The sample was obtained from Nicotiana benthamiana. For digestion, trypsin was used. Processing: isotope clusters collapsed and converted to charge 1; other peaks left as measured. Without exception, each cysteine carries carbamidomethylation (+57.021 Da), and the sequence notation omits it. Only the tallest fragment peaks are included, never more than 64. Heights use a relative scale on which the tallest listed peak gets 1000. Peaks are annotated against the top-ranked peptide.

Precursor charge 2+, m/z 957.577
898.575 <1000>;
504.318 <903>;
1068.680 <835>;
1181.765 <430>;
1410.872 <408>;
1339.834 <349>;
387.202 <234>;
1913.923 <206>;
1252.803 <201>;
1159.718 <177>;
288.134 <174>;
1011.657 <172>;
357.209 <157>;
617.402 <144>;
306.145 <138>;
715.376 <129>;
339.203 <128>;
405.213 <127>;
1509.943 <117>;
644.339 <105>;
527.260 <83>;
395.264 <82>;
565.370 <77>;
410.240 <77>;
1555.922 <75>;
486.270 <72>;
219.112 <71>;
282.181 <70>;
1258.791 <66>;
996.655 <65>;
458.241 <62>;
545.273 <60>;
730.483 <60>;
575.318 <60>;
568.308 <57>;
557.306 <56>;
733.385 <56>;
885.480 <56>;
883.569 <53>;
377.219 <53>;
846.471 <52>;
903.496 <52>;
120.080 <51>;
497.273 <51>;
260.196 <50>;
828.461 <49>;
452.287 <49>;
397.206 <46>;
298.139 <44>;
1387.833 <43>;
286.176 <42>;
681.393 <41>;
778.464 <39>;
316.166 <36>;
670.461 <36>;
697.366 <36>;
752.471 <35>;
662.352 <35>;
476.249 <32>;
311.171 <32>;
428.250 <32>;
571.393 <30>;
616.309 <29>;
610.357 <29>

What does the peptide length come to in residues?
A total of 19 residues.

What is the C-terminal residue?
Lysine (K).

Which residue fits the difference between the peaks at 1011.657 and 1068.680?
The two peaks differ by 57.023; this matches glycine (G), residue mass 57.021.

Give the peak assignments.
260.196 is y2 +LK, 504.318 is y4 +PF, 617.402 is y5 +L, 730.483 is y6 +L, 898.575 is y8 +PA, 1011.657 is y9 +I, 1068.680 is y10 +G, 1181.765 is y11 +L, 1252.803 is y12 +A, 1339.834 is y13 +S, 1410.872 is y14 +A, 1509.943 is y15 +V, 219.112 is b2 +AF, 306.145 is b3 +S, 405.213 is b4 +V, 575.318 is b6 +VA, 662.352 is b7 +S, 733.385 is b8 +A, 846.471 is b9 +L, 903.496 is b10 +G, 288.134 is b3-H2O, 387.202 is b4-H2O, 486.270 is b5-H2O, 557.306 is b6-H2O, 644.339 is b7-H2O, 715.376 is b8-H2O, 828.461 is b9-H2O, 885.480 is b10-H2O, 377.219 is a4, 282.181 is internal IPA, 286.176 is internal SVV, 339.203 is internal GIPA, 395.264 is internal IPAL, 120.080 is F immonium

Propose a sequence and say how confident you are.
AFSVVASALGIPALLPFLK
P(correct): 0.99

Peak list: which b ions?
b2, b3, b4, b6, b7, b8, b9 and b10.